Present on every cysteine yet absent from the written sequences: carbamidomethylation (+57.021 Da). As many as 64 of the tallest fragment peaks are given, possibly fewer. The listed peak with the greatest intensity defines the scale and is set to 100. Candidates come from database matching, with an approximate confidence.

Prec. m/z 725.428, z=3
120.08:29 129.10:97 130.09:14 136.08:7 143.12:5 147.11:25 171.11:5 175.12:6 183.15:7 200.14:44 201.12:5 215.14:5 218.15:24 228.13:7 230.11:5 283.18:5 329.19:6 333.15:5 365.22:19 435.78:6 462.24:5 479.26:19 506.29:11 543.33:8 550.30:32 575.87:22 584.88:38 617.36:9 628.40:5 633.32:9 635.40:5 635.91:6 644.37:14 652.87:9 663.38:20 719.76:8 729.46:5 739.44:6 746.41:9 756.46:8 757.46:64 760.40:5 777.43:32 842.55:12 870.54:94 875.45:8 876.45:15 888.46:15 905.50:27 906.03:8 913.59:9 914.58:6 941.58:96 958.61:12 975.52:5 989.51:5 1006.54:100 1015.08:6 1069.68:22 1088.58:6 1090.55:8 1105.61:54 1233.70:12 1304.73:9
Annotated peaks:
120.08,imm(F)
129.10,y1-H2O
130.09,y1-NH3
147.11,y1
200.14,y2-H2O
201.12,y2-NH3
215.14,int(TL)
218.15,y2
228.13,int(NL)
230.11,int(TQ)
329.19,b3
333.15,int(ANF)
365.22,y3
435.78,b8^2
462.24,y4-NH3
479.26,y4
543.33,b5
550.30,y5
575.87,b11-H2O^2
584.88,b11^2
617.36,y11^2
635.40,b12^2
635.91,b12^2 isotope
644.37,b6
652.87,y12^2
663.38,y6
719.76,parent-NH3^3
729.46,a7
756.46,b14^2
757.46,b7
760.40,y7-NH3
777.43,y7
842.55,a8
870.54,b8
888.46,y8-NH3
913.59,a9
941.58,b9
989.51,y9-NH3
1006.54,y9
1069.68,b10
1088.58,y10-NH3
1105.61,y10
1233.70,y11
1304.73,y12
Peptide candidates:
- TARTLTLIAKVTQNLANFAK | confident, 99%
Mods: none
Matched intensity: 86%
From protein: Disabled homolog 2-interacting protein (DAB2IP, Q5VWQ8)
Residues: 547-566
Order not fixed by the main ion series: T1-R3, T4-L5

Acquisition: The origin of the sample is Homo sapiens. Protein cleavage by trypsin. MS/MS fragmentation: HCD.